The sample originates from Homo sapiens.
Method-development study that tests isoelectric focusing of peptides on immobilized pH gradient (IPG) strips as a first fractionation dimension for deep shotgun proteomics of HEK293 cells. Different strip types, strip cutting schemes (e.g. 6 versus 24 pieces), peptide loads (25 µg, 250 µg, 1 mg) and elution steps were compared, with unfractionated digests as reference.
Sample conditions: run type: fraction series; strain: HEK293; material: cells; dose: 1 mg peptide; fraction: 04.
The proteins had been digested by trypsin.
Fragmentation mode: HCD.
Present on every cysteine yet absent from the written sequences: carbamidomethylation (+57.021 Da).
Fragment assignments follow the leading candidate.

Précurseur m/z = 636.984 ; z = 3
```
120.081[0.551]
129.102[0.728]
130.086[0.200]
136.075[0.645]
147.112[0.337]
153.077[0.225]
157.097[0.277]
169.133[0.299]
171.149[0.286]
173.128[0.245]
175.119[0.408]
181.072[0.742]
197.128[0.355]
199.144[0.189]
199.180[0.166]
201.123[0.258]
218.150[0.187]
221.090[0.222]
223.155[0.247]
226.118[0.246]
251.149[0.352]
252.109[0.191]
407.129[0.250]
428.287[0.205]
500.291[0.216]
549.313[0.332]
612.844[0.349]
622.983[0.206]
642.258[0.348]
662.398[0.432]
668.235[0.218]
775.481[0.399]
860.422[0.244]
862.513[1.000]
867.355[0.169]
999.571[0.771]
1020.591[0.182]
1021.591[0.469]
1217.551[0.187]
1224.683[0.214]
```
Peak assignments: 175.119 (y(1) +R), 549.313 (y(4) +VQF), 662.398 (y(5) +L), 775.481 (y(6) +L), 862.513 (y(7) +S), 999.571 (y(8) +H), 500.291 (y(8)++), 1224.683 (y(10) +PQ), 612.844 (y(10)++), 181.072 (b(1) +[Carbamyl]-H), 407.129 (b(3)-NH3), 668.235 (b(5)-NH3), 153.077 (a(1)), 173.128 (int SL-CO), 201.123 (int SL), 226.118 (int PQ), 120.081 (imm. F)
Possible peptides: {"[Carbamyl]-HNEFNPQHSLLVQFR": "99%"}
Mods: carbamylation on the N-terminus
Explained intensity: 51%
Bonds covered: 8 of 14
Protein: Mothers against decapentaplegic homolog 5 (SMAD5, Q99717)
Protein's organism: Homo sapiens